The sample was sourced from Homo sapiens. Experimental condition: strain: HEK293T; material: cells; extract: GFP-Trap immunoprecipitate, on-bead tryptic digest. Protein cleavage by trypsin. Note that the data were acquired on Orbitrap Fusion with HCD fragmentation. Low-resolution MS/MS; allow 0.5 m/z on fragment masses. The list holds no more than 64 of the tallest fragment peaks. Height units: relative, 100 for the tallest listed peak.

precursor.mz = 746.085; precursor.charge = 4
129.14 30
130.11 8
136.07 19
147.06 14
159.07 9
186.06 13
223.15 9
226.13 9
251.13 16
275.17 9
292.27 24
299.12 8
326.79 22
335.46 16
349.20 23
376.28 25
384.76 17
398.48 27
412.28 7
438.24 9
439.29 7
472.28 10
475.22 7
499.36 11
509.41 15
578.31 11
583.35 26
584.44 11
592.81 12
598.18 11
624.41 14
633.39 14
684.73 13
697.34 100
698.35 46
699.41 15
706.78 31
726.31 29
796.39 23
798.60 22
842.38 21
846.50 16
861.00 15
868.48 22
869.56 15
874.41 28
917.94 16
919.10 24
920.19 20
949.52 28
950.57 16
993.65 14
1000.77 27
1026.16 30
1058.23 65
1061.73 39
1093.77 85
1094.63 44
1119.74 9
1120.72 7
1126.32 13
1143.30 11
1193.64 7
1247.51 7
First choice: HIM[Oxidation]GQNVADYMRYLM[Oxidation]EEDEDAYKK - 0.70; or HIM[Oxidation]GQNVADYM[Oxidation]RYLMEEDEDAYKK - 0.25
Organism: Homo sapiens
Explained peaks, taking the likeliest candidate: 129.14 y1-H2O, 136.07 imm(Y), 147.06 y1, 223.15 a2, 251.13 b2, 275.17 y2, 292.27 b5 2+, 349.20 b6 2+, 438.24 y3, 499.36 y8 2+, 509.41 y4, 583.35 b5, 584.44 b5 iso1, 624.41 y5, 697.34 b6, 698.35 b6 iso1, 796.39 b7, 798.60 b13 2+, 868.48 y7, 869.56 y7 iso1, 919.10 y14 2+, 1000.77 y15 2+, 1058.23 y16 2+, 1093.77 y17 2+, 1143.30 y18 2+